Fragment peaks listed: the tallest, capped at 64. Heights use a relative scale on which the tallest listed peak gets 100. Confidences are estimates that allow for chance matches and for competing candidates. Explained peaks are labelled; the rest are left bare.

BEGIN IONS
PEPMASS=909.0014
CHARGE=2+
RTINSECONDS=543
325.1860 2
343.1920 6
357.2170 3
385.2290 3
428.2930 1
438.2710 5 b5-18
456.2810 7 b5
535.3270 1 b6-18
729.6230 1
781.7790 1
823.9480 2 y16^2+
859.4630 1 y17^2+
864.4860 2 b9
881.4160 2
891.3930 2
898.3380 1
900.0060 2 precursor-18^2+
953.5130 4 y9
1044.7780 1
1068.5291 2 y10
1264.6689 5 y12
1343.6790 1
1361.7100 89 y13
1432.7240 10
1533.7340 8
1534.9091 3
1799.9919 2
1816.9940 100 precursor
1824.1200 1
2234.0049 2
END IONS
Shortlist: {"VAITAPPVDGQANSHLVK": "90%"}
Modified residues: none
Formula: C80H133N23O25
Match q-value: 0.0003
Taxon: Escherichia coli
Measured neutral mass: 1815.988 Da

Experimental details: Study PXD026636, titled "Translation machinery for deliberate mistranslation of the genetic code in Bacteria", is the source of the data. The sample originates from Escherichia coli. Conditions of this sample: material: affinity-purified GFP-mCherry reporter protein; extract: trypsin and chymotrypsin digest. Enzymatic digestion was performed using trypsin. The instrument used was timsTOF Pro.